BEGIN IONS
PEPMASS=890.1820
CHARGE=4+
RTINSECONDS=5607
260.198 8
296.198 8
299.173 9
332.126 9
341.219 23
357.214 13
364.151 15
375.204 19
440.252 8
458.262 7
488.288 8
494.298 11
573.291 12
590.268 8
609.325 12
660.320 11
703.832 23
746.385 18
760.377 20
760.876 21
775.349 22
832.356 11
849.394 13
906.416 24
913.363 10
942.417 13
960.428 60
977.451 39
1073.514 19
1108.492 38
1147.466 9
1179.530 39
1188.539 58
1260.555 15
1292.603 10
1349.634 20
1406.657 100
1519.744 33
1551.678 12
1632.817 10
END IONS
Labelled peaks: 260.198 y(2); 494.298 y(4); 609.325 y(5); 746.385 y(6); 906.416 y(7); 977.451 y(8); 1108.492 y(9); 1179.530 y(10); 590.268 y(10)++; 1292.603 y(11); 1349.634 y(12); 1406.657 y(13); 703.832 y(13)++; 1519.744 y(14); 760.377 y(14)++; 1632.817 y(15); 357.214 b(3); 458.262 b(4); 573.291 b(5); 660.320 b(6); 775.349 b(7); 960.428 b(9); 1073.514 b(10); 1188.539 b(11); 1551.678 b(14); 440.252 b(4)-H2O; 942.417 b(9)-H2O; 299.173 int(GQL); 341.219 int(LNL); 364.151 int(FSE); 375.204 int(FLN); 488.288 int(FLNL); 760.876 y(14)++ isotope
Best match: KLDTN[Deamidated]SDGQLDFSEFLNLIGGLAMAC[Carbamidomethyl]HDSFLK [98%]
Modified residues: deamidation on N5 and carbamidomethylation on C26
Chemical formula: C156H241N39O52S2
Calculated mass: 3556.6854 Da
Precursor error: +3.8 ppm
Intensity explained: 91%
From protein: Protein S100-A11 (S100A11, P31949)
Residues: 66-97
Taxon: Homo sapiens
Precursor neutral mass: 3556.699 Da

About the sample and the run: The analysed material came from Homo sapiens. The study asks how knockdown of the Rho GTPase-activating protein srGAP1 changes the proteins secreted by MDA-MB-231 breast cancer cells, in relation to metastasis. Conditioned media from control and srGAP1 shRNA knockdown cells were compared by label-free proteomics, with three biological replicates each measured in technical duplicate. Recorded for this sample: strain: MDA-MB-231; material: conditioned medium (secretome); health: breast cancer; time: 48 h conditioning. Digest: trypsin. Acquisition instrument: Q Exactive HF.